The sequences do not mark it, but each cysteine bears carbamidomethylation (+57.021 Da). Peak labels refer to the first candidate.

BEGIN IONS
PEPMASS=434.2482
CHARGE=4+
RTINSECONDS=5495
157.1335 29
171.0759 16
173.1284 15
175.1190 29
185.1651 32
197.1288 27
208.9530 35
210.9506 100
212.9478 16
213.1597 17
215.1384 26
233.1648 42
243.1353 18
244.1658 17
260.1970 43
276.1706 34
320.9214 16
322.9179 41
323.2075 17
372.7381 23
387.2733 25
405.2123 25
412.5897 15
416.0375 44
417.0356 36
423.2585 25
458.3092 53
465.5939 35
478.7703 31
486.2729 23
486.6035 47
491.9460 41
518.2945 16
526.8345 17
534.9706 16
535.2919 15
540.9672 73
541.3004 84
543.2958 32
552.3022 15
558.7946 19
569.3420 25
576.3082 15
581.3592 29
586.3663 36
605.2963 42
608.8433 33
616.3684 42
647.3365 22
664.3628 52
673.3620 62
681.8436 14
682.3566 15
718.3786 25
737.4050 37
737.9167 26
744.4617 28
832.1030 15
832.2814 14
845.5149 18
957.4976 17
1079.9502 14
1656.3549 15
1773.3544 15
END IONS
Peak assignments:
mz,ion
233.1648,a2
244.1658,y4++
260.1970,y2
372.7381,y6++
405.2123,int(FKE)
423.2585,y7++
478.7703,y8-H2O++
491.9460,y12+++
518.2945,b4
540.9672,y13+++
541.3004,y13+++ 13C
543.2958,y9-H2O++
552.3022,y9++
608.8433,y10++
616.3684,y5
664.3628,y11-H2O++
673.3620,y11++
737.4050,y12++
744.4617,y6
845.5149,y7
Putative peptide: LFKELEETKEQVIK
Conf.: 0.99
Chemical formula: C79H132N18O25 | Theoretical neutral mass: 1732.9611 Da | Explained intensity: 39% | Bonds covered: 10 of 13 | Source protein: Phosphate-specific transport system accessory protein PhoU homolog (phoU, O67053) | Protein positions: 3-16 | Species: Aquifex aeolicus | Precursor neutral mass: 1732.964 Da | Order not shown by the fragments: Q11-V12, I13-K14

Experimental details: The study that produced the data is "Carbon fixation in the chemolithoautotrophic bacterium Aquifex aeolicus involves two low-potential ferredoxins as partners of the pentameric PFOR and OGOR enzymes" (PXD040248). In terms of species, the sample is from Aquifex aeolicus. Experimental condition: strain: VF5; material: cells; medium: SME mineral medium with H2/CO2 and thiosulfate; time: late exponential phase; extract: soluble fraction. Protein cleavage by trypsin. The instrument in this experiment was Q Exactive; ions were fragmented by HCD.